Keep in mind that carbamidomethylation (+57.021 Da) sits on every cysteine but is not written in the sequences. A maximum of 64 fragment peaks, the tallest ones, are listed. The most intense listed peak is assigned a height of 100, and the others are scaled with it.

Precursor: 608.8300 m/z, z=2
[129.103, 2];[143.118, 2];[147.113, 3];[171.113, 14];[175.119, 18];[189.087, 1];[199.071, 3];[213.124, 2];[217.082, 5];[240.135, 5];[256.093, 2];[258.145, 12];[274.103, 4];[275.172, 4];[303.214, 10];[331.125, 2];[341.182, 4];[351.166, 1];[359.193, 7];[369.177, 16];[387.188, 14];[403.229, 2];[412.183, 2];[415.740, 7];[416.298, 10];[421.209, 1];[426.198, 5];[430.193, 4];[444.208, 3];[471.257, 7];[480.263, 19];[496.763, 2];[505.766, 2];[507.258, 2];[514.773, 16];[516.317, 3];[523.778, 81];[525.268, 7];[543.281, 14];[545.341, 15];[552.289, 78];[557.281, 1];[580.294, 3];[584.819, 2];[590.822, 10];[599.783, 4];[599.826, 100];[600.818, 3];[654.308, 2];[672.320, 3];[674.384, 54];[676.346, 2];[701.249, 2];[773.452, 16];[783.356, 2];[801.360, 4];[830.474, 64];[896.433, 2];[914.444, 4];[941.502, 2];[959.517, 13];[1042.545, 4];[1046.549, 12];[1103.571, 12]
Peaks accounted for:
m/z 175.119: y1 +R
m/z 303.214: y2 +K
m/z 416.298: y3 +I
m/z 545.341: y4 +E
m/z 674.384: y5 +E
m/z 773.452: y6 +V
m/z 830.474: y7 +G
m/z 415.740: y7 2+
m/z 959.517: y8 +E
m/z 480.263: y8 2+
m/z 1046.549: y9 +S
m/z 523.778: y9 2+
m/z 1103.571: y10 +G
m/z 552.289: y10 2+
m/z 171.113: b2 +LG
m/z 258.145: b3 +S
m/z 387.188: b4 +E
m/z 444.208: b5 +G
m/z 543.281: b6 +V
m/z 672.320: b7 +E
m/z 801.360: b8 +E
m/z 914.444: b9 +I
m/z 1042.545: b10 +K
m/z 941.502: y8-H2O
m/z 471.257: y8-H2O 2+
m/z 514.773: y9-H2O 2+
m/z 240.135: b3-H2O
m/z 369.177: b4-H2O
m/z 426.198: b5-H2O
m/z 525.268: b6-H2O
m/z 654.308: b7-H2O
m/z 783.356: b8-H2O
m/z 896.433: b9-H2O
m/z 143.118: a2
m/z 359.193: a4
m/z 599.826: parent-H2O 2+
m/z 189.087: SE-CO internal
m/z 199.071: SE-H2O internal
m/z 217.082: SE internal
m/z 256.093: GSE-H2O internal
m/z 274.103: GSE internal
m/z 331.125: GSEG internal
Peptide call: LGSEGVEEIKR (99%)
Calculated monoisotopic mass: 1215.6459 Da | Explained intensity: 92%

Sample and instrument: Sample conditions: run type: standard. Tandem mass spectra were obtained by HCD. The peptides are synthetic standards.